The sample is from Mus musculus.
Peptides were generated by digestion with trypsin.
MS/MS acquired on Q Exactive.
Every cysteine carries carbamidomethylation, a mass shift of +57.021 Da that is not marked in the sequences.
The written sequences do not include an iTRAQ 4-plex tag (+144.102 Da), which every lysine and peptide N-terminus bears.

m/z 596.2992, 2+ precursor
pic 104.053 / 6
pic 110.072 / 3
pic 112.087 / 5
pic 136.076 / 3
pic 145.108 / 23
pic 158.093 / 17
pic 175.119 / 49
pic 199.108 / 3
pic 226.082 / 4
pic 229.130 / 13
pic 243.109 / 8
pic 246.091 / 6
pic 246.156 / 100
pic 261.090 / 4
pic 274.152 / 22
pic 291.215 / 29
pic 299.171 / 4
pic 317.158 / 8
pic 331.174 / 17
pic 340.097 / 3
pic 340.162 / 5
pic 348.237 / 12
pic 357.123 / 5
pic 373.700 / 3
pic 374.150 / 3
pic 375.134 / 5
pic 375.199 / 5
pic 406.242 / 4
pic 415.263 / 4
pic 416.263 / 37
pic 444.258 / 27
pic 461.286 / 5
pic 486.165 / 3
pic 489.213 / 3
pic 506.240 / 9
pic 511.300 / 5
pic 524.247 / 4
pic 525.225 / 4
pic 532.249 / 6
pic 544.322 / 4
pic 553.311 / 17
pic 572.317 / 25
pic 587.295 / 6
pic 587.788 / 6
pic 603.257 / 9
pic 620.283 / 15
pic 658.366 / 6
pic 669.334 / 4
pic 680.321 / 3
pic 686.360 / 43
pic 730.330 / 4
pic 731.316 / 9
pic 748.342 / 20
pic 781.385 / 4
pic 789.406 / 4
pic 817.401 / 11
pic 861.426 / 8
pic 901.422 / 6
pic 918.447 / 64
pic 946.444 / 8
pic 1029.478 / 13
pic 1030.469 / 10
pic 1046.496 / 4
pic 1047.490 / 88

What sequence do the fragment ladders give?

The neutral mass calculated from the precursor m/z 596.2992 and charge 2+ is 1190.584 Da.

y series (read from the C-terminus; start 19.018, water plus a proton):
y1 175.119: +156.101 = R
y2 246.156: +71.037 = A
y3 375.199: +129.043 = E
y4 506.240: +131.041 = M
y5 620.283: +114.043 = N
y6 748.342: +128.059 = Q
y7 861.426: +113.084 = L/I
y8 918.447: +57.021 = G
Delta (MH+ - last y): 273.14 = E with the terminal +144.10

Starting from a proton (1.007), the b series reads from the N-terminus:
b1 274.152: +273.145 = E with the terminal +144.10
b2 331.174: +57.022 = G
b3 444.258: +113.084 = L/I
b4 572.317: +128.059 = Q
b5 686.360: +114.043 = N
b6 817.401: +131.041 = M
b7 946.444: +129.043 = E
MH+ minus water minus the last b ion: 227.14 = a gap consistent with A + R, or L/I + N, or Q + V

The assignment is EGLQNMEAR, and calculation gives its mass as 1190.584 Da. Note that the steps do not separate L from I.

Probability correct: 0.99
Peak labels: imm M (104.053), imm R-NH3 (112.087), cleaved tag (145.108), y1-NH3 (158.093), y1 (175.119), y2-NH3 (229.130), internal-QN (243.109), internal-NM (246.091), y2 (246.156), internal-ME (261.090), b1 (274.152), internal-GLQ (299.171), b2 (331.174), internal-NME-H2O (357.123), internal-QNM (374.150), internal-NME (375.134), y3 (375.199), a3 (416.263), b3 (444.258), y4-NH3 (489.213), y4 (506.240), a4 (544.322), b4 (572.317), precursor-H2O^2 (587.295), precursor-NH3^2 (587.788), y5-NH3 (603.257), y5 (620.283), a5 (658.366), b5-NH3 (669.334), b5 (686.360), y6-H2O (730.330), y6-NH3 (731.316), y6 (748.342), a6 (789.406), b6 (817.401), y7 (861.426), y8-NH3 (901.422), y8 (918.447), b7 (946.444)